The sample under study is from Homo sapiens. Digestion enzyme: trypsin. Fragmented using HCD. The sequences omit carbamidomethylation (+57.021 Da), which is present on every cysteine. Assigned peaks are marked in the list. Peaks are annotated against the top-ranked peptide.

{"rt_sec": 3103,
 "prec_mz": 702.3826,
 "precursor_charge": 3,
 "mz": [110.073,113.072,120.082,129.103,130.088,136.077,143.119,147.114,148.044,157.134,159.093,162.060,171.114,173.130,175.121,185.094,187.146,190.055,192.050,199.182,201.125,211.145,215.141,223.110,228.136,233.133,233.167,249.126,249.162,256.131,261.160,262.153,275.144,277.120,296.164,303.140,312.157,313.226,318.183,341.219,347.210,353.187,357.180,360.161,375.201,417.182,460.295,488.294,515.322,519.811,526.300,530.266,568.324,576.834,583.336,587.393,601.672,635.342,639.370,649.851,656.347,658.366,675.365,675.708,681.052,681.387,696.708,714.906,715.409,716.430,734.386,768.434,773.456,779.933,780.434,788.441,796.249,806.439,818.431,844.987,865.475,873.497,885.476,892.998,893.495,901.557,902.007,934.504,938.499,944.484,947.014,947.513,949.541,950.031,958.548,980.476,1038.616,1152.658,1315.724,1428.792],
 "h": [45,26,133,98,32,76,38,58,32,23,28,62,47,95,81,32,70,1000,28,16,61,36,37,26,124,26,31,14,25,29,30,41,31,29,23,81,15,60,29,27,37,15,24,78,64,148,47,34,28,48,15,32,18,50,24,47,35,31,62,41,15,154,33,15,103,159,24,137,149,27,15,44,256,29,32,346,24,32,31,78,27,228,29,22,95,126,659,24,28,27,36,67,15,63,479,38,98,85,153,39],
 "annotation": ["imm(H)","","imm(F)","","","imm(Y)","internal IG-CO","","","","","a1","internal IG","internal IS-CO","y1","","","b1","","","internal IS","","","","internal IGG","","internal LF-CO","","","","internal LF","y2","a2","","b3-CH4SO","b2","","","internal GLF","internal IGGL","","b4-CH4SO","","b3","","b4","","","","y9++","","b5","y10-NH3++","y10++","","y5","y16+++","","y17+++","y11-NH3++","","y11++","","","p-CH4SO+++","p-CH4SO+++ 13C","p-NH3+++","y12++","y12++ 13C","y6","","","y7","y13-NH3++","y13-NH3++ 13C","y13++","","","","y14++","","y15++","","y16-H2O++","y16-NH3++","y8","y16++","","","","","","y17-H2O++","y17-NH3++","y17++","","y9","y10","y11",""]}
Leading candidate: [+42.0106]-M[+15.9949]IGGLFIYNHKGEVLISR - 99%
Error: +5.7 ppm | Bond coverage: 15 of 17 | Organism: Homo sapiens